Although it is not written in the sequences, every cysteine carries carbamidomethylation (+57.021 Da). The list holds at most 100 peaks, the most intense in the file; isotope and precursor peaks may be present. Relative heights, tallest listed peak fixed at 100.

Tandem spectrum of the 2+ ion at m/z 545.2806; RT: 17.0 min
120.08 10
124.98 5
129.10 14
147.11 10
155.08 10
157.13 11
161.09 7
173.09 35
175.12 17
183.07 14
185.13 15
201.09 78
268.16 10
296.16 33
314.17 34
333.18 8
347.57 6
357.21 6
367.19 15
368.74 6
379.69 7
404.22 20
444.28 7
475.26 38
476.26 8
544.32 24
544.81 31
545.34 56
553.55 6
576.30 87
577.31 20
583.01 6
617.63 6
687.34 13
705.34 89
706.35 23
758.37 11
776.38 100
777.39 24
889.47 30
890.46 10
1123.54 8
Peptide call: EALAETAATGR
Conf.: confident, 99%
Formula: C44H76N14O18
Intensity explained: 75%
Cleavages seen: 8 of 10
Measured neutral mass: 1088.547 Da
Residues whose order the peaks leave open: E1-A2, T9-G10
Identified fragments:
ion	m/z
internal-AL-28	157.13
a2	173.09
y1	175.12
b2-18	183.07
internal-AL	185.13
b2	201.09
b3-18	296.16
b3	314.17
y3	333.18
b4-18	367.19
y8-18^2	379.69
y4	404.22
y5	475.26
y5 13C	476.26
y6	576.30
y6 13C	577.31
y7-18	687.34
y7	705.34
y7 13C	706.35
y8-18	758.37
y8	776.38
y8 13C	777.39
y9	889.47

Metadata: Peptides were produced with trypsin as the protease. Mass spectrometer Orbitrap Exploris 480, fragmentation HCD.